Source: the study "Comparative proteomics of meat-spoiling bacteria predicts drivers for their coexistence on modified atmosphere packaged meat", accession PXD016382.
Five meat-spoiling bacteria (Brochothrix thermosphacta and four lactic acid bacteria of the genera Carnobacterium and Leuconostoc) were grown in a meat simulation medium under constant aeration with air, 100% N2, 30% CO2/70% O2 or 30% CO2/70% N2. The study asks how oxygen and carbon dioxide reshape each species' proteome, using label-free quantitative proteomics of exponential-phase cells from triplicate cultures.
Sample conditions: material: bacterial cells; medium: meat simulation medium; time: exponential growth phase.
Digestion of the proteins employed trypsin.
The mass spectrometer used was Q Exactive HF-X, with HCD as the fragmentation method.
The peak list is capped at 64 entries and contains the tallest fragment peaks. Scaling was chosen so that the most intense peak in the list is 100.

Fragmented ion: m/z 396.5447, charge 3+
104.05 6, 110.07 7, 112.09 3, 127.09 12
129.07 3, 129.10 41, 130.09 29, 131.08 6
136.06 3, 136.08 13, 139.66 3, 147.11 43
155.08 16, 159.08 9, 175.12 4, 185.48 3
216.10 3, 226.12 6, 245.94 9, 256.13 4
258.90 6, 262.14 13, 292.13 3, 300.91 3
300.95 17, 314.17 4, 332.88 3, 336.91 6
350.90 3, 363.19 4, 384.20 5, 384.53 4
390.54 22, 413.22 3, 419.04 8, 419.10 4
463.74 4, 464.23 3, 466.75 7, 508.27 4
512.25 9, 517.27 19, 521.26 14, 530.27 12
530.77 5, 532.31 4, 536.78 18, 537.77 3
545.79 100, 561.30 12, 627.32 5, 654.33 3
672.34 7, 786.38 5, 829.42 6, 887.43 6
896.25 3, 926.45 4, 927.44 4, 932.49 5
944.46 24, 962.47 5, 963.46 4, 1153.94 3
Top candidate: PGTNTRPTTDK
Conf.: firm
Mods: none
Elemental formula: C48H82N16O19
Calculated monoisotopic mass: 1186.5942 Da
Share of listed intensity explained: 63%
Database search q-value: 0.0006
Neutral mass: 1186.612 Da
Cleavage: one end was not made by the enzyme
Fragment ions:
104.05 6 = n/a, 110.07 7 = n/a, 112.09 3 = R-NH3 immonium, 127.09 12 = a2
129.07 3 = n/a, 129.10 41 = y1-H2O, 130.09 29 = y1-NH3, 131.08 6 = internal GT-CO
136.06 3 = n/a, 136.08 13 = n/a, 139.66 3 = n/a, 147.11 43 = y1
155.08 16 = b2, 159.08 9 = internal GT, 175.12 4 = n/a, 185.48 3 = n/a
216.10 3 = internal TN, 226.12 6 = n/a, 245.94 9 = n/a, 256.13 4 = b3
258.90 6 = n/a, 262.14 13 = y2, 292.13 3 = n/a, 300.91 3 = n/a
300.95 17 = n/a, 314.17 4 = b6++, 332.88 3 = n/a, 336.91 6 = n/a
350.90 3 = n/a, 363.19 4 = y3, 384.20 5 = n/a, 384.53 4 = n/a
390.54 22 = p-H2O+++, 413.22 3 = b8++, 419.04 8 = n/a, 419.10 4 = n/a
463.74 4 = n/a, 464.23 3 = n/a, 466.75 7 = y8++, 508.27 4 = y9-H2O++
512.25 9 = b10-H2O++, 517.27 19 = y9++, 521.26 14 = b10++, 530.27 12 = n/a
530.77 5 = n/a, 532.31 4 = n/a, 536.78 18 = y10-H2O++, 537.77 3 = n/a
545.79 100 = y10++, 561.30 12 = y5, 627.32 5 = n/a, 654.33 3 = n/a
672.34 7 = n/a, 786.38 5 = n/a, 829.42 6 = n/a, 887.43 6 = n/a
896.25 3 = n/a, 926.45 4 = n/a, 927.44 4 = n/a, 932.49 5 = y8
944.46 24 = n/a, 962.47 5 = n/a, 963.46 4 = n/a, 1153.94 3 = n/a